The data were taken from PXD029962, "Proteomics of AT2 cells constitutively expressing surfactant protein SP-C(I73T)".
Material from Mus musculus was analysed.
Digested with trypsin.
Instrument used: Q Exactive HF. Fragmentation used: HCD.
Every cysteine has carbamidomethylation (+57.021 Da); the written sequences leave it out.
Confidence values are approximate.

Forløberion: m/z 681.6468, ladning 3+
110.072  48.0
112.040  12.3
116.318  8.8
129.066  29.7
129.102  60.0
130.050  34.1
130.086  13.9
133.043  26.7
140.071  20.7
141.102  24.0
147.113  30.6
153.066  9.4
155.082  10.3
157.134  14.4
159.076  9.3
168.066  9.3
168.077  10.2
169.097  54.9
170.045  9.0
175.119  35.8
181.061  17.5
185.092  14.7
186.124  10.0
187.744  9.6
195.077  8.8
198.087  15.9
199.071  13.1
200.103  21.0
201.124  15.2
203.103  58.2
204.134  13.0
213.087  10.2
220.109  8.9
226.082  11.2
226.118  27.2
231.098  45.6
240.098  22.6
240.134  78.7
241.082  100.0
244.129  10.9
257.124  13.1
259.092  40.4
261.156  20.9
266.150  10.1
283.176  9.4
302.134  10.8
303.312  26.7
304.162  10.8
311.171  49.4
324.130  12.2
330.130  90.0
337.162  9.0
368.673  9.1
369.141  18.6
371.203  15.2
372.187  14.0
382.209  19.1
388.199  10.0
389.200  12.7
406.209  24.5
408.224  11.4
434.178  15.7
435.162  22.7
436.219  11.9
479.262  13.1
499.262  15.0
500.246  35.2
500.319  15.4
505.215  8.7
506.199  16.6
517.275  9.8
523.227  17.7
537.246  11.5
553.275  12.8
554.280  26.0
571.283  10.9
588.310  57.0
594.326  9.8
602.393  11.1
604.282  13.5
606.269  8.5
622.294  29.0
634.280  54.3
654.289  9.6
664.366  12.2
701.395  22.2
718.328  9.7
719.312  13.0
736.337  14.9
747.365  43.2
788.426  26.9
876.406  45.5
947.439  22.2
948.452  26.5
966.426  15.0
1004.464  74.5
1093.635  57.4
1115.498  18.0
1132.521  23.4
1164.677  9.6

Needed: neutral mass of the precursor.
2041.919 Da, calculated as (m/z − 1.00728) × 3.

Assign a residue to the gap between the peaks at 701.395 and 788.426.
Between the peaks lies a gap of 87.031, matching serine (S), for which the residue mass is 87.032.

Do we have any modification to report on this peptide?
No, none to report.

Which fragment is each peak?
129.10 is y1-18, 588.31 is y5, 110.07 is Imm-H, 500.25 is y4-17, 147.11 is y1, 622.29 is b6, 788.43 is y7, 133.04 is Imm-C(cam), 948.45 is y8, 435.16 is b4-17, 701.40 is y6, 200.10 is b2, 261.16 is y2, 523.23 is b5, 506.20 is b5-17, 434.18 is b4-18, 371.20 is y3-18, 966.43 is b9, 499.26 is y4-18, 736.34 is b7, 372.19 is y3-17, 130.09 is y1-17, 604.28 is b6-18, 719.31 is b7-17, 324.13 is int. AHD, 571.28 is y5-17, 244.13 is y2-17, 517.28 is y4, 718.33 is b7-18, 368.67 is b7(2+), 337.16 is b3, 505.22 is b5-18

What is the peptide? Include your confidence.
QAHDAVNTEECSLAQQNK
How sure: near certain, 99%
Also possible: none in contention

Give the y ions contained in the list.
y1, y2, y4, y5, y6, y7 and y8.

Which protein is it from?
DmX-like protein 1 (Dmxl1, Q6PNC0), residues 669 to 686.